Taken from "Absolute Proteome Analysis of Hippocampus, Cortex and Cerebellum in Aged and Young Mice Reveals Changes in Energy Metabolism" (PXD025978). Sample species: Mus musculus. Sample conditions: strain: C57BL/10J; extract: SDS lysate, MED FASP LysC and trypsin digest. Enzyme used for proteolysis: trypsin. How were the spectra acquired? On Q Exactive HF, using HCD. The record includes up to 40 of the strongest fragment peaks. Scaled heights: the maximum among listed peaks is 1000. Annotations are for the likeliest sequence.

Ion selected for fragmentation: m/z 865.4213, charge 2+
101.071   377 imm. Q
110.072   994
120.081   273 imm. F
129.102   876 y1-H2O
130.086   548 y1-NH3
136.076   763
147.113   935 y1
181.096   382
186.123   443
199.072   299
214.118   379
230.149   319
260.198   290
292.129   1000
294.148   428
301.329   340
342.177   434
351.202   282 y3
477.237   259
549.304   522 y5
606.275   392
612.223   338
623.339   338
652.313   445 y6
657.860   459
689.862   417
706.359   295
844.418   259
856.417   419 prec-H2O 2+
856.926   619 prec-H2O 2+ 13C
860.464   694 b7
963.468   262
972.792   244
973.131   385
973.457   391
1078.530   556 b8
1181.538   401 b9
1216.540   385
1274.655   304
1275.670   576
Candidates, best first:
1) RTIQFVDW(+31.99)CPTGFK (confidence 40%)
2) none of these (confidence 60%)